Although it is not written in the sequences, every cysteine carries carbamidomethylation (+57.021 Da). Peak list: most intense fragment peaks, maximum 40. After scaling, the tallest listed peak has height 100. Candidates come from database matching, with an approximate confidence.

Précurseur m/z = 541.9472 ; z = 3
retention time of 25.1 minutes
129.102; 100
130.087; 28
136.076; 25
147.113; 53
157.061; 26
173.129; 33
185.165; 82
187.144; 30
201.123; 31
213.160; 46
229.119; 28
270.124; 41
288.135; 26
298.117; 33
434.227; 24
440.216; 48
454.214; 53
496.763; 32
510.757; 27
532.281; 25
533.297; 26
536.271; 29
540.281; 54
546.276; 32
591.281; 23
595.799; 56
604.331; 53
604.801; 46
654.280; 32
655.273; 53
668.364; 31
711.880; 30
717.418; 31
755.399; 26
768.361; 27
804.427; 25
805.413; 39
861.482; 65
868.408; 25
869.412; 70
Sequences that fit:
1) NSSPRMPHLAVATDK (firm)
Formula: C68H114N22O22S; Calculated mass: 1622.8199 Da; Error: -0.1 ppm; Bonds covered: 8 of 14; Residues the ladder does not order: P4-H8, A12-D14
Labelled peaks: 147.113 (y1), 434.227 (y4), 533.297 (y5), 604.331 (y6), 717.418 (y7), 668.364 (y12^2), 711.880 (y13^2), 755.399 (y14^2), 454.214 (b8^2), 510.757 (b9^2), 546.276 (b10^2), 129.102 (y1-H2O), 130.087 (y1-NH3), 536.271 (parent-NH3^3)

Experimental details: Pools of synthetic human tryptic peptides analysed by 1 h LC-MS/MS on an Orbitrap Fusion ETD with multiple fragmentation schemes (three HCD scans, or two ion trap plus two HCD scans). Sample details: run type: standard. The method of fragmentation was HCD. Source: synthetic peptides.